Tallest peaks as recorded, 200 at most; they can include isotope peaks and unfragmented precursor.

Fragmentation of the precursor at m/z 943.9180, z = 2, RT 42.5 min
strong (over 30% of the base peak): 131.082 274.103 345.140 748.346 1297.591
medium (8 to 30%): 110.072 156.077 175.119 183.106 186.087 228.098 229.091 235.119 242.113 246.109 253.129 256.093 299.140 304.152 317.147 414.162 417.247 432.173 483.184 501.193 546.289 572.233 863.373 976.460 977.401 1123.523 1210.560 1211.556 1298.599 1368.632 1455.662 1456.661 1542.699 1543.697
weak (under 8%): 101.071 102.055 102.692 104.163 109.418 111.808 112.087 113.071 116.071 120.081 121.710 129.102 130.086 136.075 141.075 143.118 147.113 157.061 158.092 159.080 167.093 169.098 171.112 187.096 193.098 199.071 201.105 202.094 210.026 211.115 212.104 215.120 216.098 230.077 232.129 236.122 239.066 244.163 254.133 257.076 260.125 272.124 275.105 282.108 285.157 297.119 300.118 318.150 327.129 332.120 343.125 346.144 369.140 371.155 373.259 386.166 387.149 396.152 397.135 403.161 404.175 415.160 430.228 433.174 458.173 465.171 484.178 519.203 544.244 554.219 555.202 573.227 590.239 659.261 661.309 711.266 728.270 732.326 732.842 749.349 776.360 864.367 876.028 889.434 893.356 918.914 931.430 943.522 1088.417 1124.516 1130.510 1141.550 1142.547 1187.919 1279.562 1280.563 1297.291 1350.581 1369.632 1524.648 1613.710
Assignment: [+57.0215]-TDASSASSFLDSDELER
P(correct): 70%
Peak annotations:
ion	m/z
Imm-E	102.055
Imm-R-17	112.087
Imm-F	120.081
a1	131.082
y1-17	158.092
y1	175.119
a2	246.109
b2-18	256.093
b2	274.103
b2 isotope	275.105
a3	317.147
a3 isotope	318.150
b3-18	327.129
b3	345.140
b3 isotope	346.144
a4	404.175
b4-18	414.162
y3	417.247
b4	432.173
b4 isotope	433.174
b5-18	501.193
b5	519.203
y4	546.289
b6-18	572.233
b6	590.239
b7-18	659.261
y5	661.309
y6	748.346
y6 isotope	749.349
y7	863.373
b9-18	893.356
y8	976.460
y9	1123.523
y10	1210.560
y10 isotope	1211.556
y11-17	1280.563
y11	1297.591
y11 isotope	1298.599
y12	1368.632
y12 isotope	1369.632
y13	1455.662
y13 isotope	1456.661
y14	1542.699
y14 isotope	1543.697
y15	1613.710

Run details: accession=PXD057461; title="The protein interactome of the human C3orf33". Sample species: Homo sapiens. The study maps the protein interaction partners of the poorly characterised human protein C3orf33. U2OS cells stably expressing C3orf33 with an N-terminal or C-terminal 3xFlag tag were used for anti-Flag affinity purification followed by mass spectrometry. Proteins were digested with trypsin. What were the spectra measured on? Q Exactive.